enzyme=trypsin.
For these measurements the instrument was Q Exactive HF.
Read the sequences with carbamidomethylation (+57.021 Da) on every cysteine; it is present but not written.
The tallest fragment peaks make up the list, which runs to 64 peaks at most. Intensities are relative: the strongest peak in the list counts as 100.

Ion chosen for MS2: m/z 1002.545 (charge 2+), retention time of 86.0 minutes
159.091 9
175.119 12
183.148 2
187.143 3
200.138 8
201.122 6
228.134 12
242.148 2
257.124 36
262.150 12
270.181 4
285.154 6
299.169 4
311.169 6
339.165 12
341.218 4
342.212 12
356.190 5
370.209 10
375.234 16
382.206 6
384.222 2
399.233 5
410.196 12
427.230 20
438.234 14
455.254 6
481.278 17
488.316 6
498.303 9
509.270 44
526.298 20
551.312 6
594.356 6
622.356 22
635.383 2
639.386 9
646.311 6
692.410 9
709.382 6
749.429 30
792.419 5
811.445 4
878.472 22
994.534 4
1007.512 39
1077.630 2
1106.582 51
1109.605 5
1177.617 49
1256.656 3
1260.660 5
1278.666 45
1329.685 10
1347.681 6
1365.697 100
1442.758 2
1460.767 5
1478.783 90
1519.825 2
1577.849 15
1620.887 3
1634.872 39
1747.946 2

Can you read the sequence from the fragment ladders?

The neutral mass is 2003.075 Da for the 2+ precursor at m/z 1002.545.

Reading from the C-terminal end, the y series starts at water plus a proton (19.018):
y1 175.119: +156.101 = R
y2 262.150: +87.031 = S
y3 375.234: +113.084 = L/I
y4 488.316: +113.082 = L/I
y5 635.383: +147.067 = F
y6 692.410: +57.027 = G
y7 749.429: +57.019 = G
y8 878.472: +129.043 = E
y9 1007.512: +129.040 = E
y10 1106.582: +99.070 = V
y11 1177.617: +71.035 = A
y12 1278.666: +101.049 = T
y13 1365.697: +87.031 = S
y14 1478.783: +113.086 = L/I
y15 1577.849: +99.066 = V
y16 1634.872: +57.023 = G
y17 1747.946: +113.074 = L/I
From the last y ion to the whole peptide (MH+): 256.14 = a gap (could be K + Q, or Q + Q, in either order)

Take a proton (1.007) as the start and read the b series from the N-terminus:
b ion 257.124: +256.117 = a gap consistent with Q + Q
b ion 370.209: +113.085 = L/I
b ion 427.230: +57.021 = G
b ion 526.298: +99.068 = V
b ion 639.386: +113.088 = L/I

Putting the steps together: [gap 256.117]LGVLSTAVEEGGFLLSR. This is not a full sequence. Each L may be isoleucine.

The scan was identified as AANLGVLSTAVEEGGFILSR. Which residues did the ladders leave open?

- AAN: calculated 256.117, observed 256.117
The peptide's calculated mass is 2003.069 Da.

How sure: 99%
Peak labels:
175.119  y(1)
200.138  internal NL-CO
201.122  internal LS
228.134  internal NL
257.124  b(3)
262.150  y(2)
270.181  internal LGV
285.154  internal NLG
299.169  internal ANL
342.212  a(4)
356.190  internal ANLG
370.209  b(4)
375.234  y(3)
384.222  internal NLGV
399.233  a(5)
427.230  b(5)
488.316  y(4)
498.303  a(6)
509.270  b(6)-NH3
526.298  b(6)
622.356  b(7)-NH3
635.383  y(5)
639.386  b(7)
692.410  y(6)
709.382  b(8)-NH3
749.429  y(7)
878.472  y(8)
1007.512  y(9)
1106.582  y(10)
1177.617  y(11)
1260.660  y(12)-H2O
1278.666  y(12)
1347.681  y(13)-H2O
1365.697  y(13)
1460.767  y(14)-H2O
1478.783  y(14)
1577.849  y(15)
1634.872  y(16)
1747.946  y(17)